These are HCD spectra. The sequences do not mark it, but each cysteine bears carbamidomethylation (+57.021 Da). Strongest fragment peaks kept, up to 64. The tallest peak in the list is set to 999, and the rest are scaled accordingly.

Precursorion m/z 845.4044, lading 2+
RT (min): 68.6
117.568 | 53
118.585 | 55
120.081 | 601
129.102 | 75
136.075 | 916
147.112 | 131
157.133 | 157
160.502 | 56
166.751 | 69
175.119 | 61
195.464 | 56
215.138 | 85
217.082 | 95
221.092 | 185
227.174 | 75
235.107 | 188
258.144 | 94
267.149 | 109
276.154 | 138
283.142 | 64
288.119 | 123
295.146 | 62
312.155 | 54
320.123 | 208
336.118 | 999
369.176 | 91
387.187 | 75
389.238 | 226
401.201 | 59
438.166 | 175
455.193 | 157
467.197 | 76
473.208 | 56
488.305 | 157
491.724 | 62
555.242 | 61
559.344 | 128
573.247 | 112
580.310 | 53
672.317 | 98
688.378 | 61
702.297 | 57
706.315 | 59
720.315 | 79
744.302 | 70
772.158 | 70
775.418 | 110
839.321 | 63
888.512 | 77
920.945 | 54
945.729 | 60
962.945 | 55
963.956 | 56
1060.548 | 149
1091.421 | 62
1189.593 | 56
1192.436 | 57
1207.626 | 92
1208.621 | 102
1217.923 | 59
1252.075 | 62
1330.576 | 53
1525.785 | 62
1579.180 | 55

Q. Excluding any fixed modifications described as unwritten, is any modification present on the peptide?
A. Yes. Reportable: deamidation on Q14.

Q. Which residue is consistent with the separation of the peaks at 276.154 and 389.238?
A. The gap comes to 113.084. The residue that fits is leucine or isoleucine (L/I), residue mass 113.084.

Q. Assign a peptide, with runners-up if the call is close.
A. YGDFFGDISEAVIQ[+0.9840]K
Conf.: 99%

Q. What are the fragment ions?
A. 336.12 = b3, 136.08 = imm(Y), 120.08 = imm(F), 389.24 = y3, 320.12 = GDF internal, 221.09 = b2, 488.31 = y4, 1060.55 = y10, 276.15 = y2, 147.11 = y1, 559.34 = y5, 288.12 = SEA internal, 775.42 = y7, 267.15 = FF-CO internal, 1208.62 = y11 iso1, 217.08 = SE internal, 258.14 = y2-H2O, 1207.63 = y11, 129.10 = y1-H2O, 387.19 = SEAV internal, 295.15 = FF internal, 401.20 = ISEA internal

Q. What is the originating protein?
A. Guanine deaminase (GDA, Q9Y2T3), residues 413 to 427.

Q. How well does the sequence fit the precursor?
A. The error is +0.5 ppm, given a calculated m/z of 845.4040.

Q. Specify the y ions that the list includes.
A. y1, y2, y3, y4, y5, y7, y10 and y11.